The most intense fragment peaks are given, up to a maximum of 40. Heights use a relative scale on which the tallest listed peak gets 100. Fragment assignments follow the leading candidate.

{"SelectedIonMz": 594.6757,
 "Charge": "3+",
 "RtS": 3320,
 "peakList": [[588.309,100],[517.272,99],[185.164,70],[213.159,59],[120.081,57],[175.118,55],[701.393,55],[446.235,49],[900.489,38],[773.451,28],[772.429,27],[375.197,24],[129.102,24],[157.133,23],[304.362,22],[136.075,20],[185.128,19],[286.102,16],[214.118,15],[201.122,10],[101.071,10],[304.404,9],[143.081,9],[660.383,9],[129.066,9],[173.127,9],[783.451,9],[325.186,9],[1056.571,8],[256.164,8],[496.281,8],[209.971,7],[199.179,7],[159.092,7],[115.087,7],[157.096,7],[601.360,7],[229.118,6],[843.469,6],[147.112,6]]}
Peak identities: no ion series assigned
Sequence: unassigned
Precursor neutral mass: 1781.005 Da

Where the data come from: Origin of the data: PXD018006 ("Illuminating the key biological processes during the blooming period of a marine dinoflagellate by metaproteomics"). Species: Prorocentrum donghaiense. Trypsin digestion, Strata-X C18 desalting, high-pH reversed-phase fractionation into 10 fractions, each analysed twice by nano-LC-MS/MS on a Q Exactive HF, data-dependent top-30 acquisition, label-free. Conditions of this sample: material: cells (field phytoplankton); setting: coastal sea, dinoflagellate bloom area; extract: tryptic peptides, high-pH reversed-phase fraction. The proteins were cleaved with trypsin. These are HCD spectra acquired on Q Exactive HF.